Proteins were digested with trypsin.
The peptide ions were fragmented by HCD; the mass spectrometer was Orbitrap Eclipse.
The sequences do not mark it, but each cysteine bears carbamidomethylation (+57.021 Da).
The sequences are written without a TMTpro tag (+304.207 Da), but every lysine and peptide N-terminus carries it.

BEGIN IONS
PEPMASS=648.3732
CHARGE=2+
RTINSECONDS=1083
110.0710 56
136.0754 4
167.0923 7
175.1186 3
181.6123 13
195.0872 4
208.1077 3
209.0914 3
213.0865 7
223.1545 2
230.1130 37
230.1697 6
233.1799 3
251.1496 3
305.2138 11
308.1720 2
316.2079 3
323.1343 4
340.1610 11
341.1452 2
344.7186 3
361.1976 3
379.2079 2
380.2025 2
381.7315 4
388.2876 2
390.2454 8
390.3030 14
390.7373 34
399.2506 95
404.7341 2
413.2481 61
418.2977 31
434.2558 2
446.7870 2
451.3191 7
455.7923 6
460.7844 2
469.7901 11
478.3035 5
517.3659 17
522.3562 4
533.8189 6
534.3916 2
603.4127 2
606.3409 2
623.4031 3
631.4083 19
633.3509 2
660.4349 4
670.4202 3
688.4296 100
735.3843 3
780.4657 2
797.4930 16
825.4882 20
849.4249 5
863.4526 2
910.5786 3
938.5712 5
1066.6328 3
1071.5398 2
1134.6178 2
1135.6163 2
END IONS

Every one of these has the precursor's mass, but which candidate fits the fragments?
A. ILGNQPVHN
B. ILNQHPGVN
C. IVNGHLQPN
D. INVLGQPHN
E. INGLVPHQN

C. In terms of matched b and y ions, the counts are 1 for A, 1 for B, 11 for C, 2 for D and 1 for E.

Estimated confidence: 0.99
Assignments: immonium H = 110.07, int. GH-CO = 167.09, int. GH = 195.09, y2-NH3 = 213.09, int. HL-CO = 223.15, y2 = 230.11, int. HL = 251.15, whole tag = 305.21, int. GHL = 308.17, y3-H2O = 340.16, y3-NH3 = 341.15, int. HLQ = 379.21, a1 = 390.30, b5-NH3²⁺ = 404.73, b5²⁺ = 413.25, b1 = 418.30, b6-H2O²⁺ = 460.78, b6²⁺ = 469.79, b2 = 517.37, b7²⁺ = 533.82, a3 = 603.41, b3 = 631.41, a4 = 660.43, b4-H2O = 670.42, b4 = 688.43, a5 = 797.49, b5 = 825.49, a6 = 910.58, b6 = 938.57, b7 = 1066.63